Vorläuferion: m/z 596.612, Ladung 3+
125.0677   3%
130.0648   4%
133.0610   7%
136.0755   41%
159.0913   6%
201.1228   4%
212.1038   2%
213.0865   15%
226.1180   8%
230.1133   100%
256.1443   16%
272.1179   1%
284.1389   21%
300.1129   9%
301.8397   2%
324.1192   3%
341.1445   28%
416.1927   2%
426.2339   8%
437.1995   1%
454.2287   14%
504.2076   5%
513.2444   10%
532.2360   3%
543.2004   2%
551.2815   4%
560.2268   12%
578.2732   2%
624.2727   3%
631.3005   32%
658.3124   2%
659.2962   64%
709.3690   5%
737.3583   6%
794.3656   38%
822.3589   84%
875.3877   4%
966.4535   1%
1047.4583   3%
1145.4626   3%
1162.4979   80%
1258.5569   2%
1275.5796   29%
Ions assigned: 133.0610 (y1 +N), 230.1133 (y2 +P), 416.1927 (y3 +W), 513.2444 (y4 +P), 300.1129 (b2 +C(pyrocam)R), 560.2268 (b4 +PY), 659.2962 (b5 +V), 822.3589 (b6 +Y), 1162.4979 (b9 +PQD), 1275.5796 (b10 +I), 212.1038 (y2-H2O), 213.0865 (y2-NH3), 543.2004 (b4-NH3), 1145.4626 (b9-NH3), 1258.5569 (b10-NH3), 272.1179 (a2), 532.2360 (a4), 631.3005 (a5), 794.3656 (a6), 226.1180 (internal PQ), 256.1443 (internal PW-CO), 284.1389 (internal PW), 341.1445 (internal PQD), 454.2287 (internal PQDI), 504.2076 (internal YPQD), 551.2815 (internal PQDIP), 737.3583 (internal PQDIPW), 136.0755 (imm(Y)), 159.0913 (imm(W))
Candidate: C(pyrocam)RPYVYPQDIPWPN (prob. 0.75)
Measured neutral mass: 1786.814 Da

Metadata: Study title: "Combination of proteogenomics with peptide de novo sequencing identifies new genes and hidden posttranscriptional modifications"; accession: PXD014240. The origin of the sample is Sordaria macrospora. Digested with trypsin.